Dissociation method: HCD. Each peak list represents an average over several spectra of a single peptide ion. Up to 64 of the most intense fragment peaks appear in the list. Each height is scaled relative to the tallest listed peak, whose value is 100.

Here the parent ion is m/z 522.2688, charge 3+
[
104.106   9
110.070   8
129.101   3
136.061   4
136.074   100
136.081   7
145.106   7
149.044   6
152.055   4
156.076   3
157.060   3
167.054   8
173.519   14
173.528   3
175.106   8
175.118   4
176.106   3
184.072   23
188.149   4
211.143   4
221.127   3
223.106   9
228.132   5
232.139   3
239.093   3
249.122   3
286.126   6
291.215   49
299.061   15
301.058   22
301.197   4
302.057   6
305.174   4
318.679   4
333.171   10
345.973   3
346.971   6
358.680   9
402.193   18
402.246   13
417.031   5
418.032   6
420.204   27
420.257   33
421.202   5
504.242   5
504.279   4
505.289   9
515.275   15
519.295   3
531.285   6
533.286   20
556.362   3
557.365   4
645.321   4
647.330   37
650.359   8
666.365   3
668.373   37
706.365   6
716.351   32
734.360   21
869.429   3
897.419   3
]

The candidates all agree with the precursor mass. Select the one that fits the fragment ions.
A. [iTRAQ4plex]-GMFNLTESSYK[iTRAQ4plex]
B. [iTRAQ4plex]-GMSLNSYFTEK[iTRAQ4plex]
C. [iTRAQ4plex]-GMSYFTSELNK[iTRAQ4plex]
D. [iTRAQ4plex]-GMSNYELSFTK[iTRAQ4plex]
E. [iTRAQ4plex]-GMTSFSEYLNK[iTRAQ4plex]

The answer is B, [iTRAQ4plex]-GMSLNSYFTEK[iTRAQ4plex].

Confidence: 0.99
Fragment matches:
136.074 immonium Y
291.215 y1
647.330 b5
668.373 y4
420.257 y2
716.351 b6-H2O
420.204 b3
734.360 b6
533.286 b4
402.193 b3-H2O
515.275 b4-H2O
402.246 y2-H2O
333.171 b2
505.289 a4
650.359 y4-H2O
145.106 cleaved tag
706.365 a6
421.202 b3 13C
228.132 internal LN
305.174 a2
504.279 y3-NH3
897.419 b7
869.429 a7
249.122 internal FT
221.127 internal FT-CO